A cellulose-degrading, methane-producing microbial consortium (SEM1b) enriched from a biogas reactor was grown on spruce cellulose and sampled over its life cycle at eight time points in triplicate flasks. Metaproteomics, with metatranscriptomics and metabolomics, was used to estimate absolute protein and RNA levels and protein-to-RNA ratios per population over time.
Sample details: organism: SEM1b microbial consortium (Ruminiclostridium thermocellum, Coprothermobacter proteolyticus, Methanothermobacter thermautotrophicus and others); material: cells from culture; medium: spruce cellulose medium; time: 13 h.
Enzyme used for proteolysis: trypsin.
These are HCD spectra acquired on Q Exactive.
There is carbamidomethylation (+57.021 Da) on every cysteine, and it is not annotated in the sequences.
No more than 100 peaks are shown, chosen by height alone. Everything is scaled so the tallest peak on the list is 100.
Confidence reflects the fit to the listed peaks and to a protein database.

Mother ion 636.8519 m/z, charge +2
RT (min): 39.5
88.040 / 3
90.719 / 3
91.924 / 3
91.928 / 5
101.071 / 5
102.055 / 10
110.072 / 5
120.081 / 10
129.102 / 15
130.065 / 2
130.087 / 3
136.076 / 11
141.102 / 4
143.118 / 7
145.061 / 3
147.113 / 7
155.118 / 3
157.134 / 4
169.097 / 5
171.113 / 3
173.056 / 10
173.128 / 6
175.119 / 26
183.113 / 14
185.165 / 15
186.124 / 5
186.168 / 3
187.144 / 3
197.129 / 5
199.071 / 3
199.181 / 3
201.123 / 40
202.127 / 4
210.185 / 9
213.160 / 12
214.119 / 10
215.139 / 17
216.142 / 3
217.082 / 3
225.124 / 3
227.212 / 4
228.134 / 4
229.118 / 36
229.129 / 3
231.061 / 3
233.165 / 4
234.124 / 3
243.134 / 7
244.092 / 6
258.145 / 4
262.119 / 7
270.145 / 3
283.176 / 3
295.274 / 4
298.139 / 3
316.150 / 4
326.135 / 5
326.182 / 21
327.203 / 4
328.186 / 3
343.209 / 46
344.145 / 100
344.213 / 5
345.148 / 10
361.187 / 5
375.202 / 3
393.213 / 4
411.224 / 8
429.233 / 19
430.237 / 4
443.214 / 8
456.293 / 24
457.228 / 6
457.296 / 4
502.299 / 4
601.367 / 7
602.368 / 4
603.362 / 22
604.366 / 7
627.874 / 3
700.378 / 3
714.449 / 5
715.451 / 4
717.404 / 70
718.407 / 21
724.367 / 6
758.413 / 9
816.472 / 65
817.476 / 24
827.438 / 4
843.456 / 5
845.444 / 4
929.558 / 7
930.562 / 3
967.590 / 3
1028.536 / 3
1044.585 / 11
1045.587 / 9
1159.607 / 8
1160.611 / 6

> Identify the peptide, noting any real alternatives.
LDDIVNFIPAR
Match probability: 99%

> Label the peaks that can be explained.
175.119 is y1 +R, 343.209 is y3 +PA, 456.293 is y4 +I, 603.362 is y5 +F, 717.404 is y6 +N, 816.472 is y7 +V, 929.558 is y8 +I, 1044.585 is y9 +D, 1159.607 is y10 +D, 229.118 is b2 +LD, 344.145 is b3 +D, 457.228 is b4 +I, 229.129 is y2-NH3, 326.182 is y3-NH3, 700.378 is y6-NH3, 326.135 is b3-H2O, 201.123 is a2, 316.150 is a3, 429.233 is a4, 141.102 is int(PA-CO), 169.097 is int(PA), 185.165 is int(IV-CO), 186.124 is int(VN-CO), 213.160 is int(IV), 214.119 is int(VN), 231.061 is int(DD), 234.124 is int(NF-CO), 262.119 is int(NF), 327.203 is int(IVN), 328.186 is int(DIV), 361.187 is int(VNF), 375.202 is int(NFI), 443.214 is int(DDIV), 88.040 is immonium D, 120.081 is immonium F, 186.168 is int(IV-CO) iso1, 202.127 is a2 iso1, 344.213 is y3 iso1, 345.148 is b3 iso1, 430.237 is a4 iso1, 457.296 is y4 iso1, 604.366 is y5 iso1, 718.407 is y6 iso1, 817.476 is y7 iso1, 930.562 is y8 iso1, 1045.587 is y9 iso1, 1160.611 is y10 iso1

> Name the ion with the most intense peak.
The m/z 344.145 peak is b3, meaning the first 3 residues (LDD), charge 1+.